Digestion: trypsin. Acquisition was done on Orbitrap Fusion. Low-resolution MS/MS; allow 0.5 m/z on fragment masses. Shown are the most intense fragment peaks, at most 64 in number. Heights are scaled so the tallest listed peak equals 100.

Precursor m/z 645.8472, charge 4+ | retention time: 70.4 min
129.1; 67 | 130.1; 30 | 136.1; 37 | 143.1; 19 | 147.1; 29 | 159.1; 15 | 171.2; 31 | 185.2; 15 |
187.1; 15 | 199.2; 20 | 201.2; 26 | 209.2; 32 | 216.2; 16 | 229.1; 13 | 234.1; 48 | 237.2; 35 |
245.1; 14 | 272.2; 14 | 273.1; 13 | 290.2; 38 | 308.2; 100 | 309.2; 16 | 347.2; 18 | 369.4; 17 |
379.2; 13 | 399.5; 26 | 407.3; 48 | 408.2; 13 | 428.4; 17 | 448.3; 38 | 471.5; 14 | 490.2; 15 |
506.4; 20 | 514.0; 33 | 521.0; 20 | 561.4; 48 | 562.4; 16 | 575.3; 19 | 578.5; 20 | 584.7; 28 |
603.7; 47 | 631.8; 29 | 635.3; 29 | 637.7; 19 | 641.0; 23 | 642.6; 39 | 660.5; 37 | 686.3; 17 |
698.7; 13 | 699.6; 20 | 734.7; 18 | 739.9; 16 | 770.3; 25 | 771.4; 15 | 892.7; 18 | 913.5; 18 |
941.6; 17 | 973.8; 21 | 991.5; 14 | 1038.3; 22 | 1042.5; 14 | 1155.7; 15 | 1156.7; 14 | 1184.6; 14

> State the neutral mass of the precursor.
Take the m/z, subtract 1.00728, multiply what remains by 4, and you get 2579.360 Da.

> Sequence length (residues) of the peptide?
It has 24 residues.

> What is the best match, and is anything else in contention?
GIHVVEYDEAALKDVSGHVITLSK
Confidence: 99%

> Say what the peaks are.
147.1 -> y1, 234.1 -> y2, 347.2 -> y3, 448.3 -> y4, 561.4 -> y5, 660.5 -> y6, 399.5 -> y7^2, 941.6 -> y9, 471.5 -> y9^2, 521.0 -> y10^2, 1155.7 -> y11, 578.5 -> y11^2, 642.6 -> y12^2, 734.7 -> y14^2, 490.2 -> y14^3, 514.0 -> y15^3, 973.8 -> y18^2, 1038.3 -> y19^2, 171.2 -> b2, 308.2 -> b3, 407.3 -> b4, 506.4 -> b5, 635.3 -> b6, 913.5 -> b8, 1042.5 -> b9, 1184.6 -> b11, 892.7 -> b17^2, 129.1 -> y1-H2O, 216.2 -> y2-H2O, 290.2 -> b3-H2O, 143.1 -> a2, 379.2 -> a4, 136.1 -> Imm-Y, 408.2 -> b4 M+1, 562.4 -> y5 M+1, 1156.7 -> y11 M+1

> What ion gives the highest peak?
m/z 308.2 is due to b3, that is, the first 3 residues (GIH), charge 1+.